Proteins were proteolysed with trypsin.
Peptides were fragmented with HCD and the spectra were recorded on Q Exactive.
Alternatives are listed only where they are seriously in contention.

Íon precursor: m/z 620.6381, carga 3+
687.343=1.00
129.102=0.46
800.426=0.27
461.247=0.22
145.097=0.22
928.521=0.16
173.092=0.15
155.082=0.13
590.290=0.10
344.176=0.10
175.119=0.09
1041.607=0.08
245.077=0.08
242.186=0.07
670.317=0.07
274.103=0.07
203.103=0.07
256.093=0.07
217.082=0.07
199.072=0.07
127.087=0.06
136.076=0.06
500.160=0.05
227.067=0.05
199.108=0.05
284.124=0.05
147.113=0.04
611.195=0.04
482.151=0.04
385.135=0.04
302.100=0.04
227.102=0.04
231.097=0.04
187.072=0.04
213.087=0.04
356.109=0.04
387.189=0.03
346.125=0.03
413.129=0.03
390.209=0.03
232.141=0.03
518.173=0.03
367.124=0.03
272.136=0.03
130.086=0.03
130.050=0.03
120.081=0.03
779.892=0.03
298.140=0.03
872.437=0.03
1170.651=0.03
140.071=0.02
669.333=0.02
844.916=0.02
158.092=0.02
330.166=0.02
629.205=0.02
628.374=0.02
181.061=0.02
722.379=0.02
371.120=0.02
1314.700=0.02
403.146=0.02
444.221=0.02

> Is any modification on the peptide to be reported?
Negative.

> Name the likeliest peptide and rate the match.
ATEDEGSELKIPEATNR
Chance of being right: 0.99

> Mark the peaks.
y6+ (687.343) | y7+ (800.426) | y4+ (461.247) | a2+ (145.097) | y8+ (928.521) | b2+ (173.092) | b2-H2O+ (155.082) | y5+ (590.290) | y6++ (344.176) | y1+ (175.119) | y9+ (1041.607) | int(ED) (245.077) | int(LK) (242.186) | y6-NH3+ (670.317) | int(EGS) (274.103) | int(TE-CO) (203.103) | int(EGS-H2O) (256.093) | int(SE) (217.082) | int(SE-H2O) (199.072) | int(ED-H2O) (227.067) | int(PE-CO) (199.108) | b3-H2O+ (284.124) | int(DEG) (302.100) | int(PE) (227.102) | int(TE) (231.097) | int(EG) (187.072) | int(TE-H2O) (213.087) | int(GSEL) (387.189) | int(TED) (346.125) | y3+ (390.209) | y2-NH3+ (272.136) | y14++ (779.892) | int(PEA) (298.140) | y10+ (1170.651) | y6-H2O+ (669.333) | y1-NH3+ (158.092) | int(SEL) (330.166) | y13++ (722.379) | y12+ (1314.700) | int(EGSE) (403.146) | y4-NH3+ (444.221)

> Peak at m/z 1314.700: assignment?
Identity of m/z 1314.700: y12+ - the last 12 residues (GSELKIPEATNR), charge 1+.

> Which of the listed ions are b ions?
b2.

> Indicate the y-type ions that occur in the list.
y1, y3, y4, y5, y6, y7, y8, y9, y10, y12, y13 and y14.

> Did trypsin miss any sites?
1 left uncut: after K10.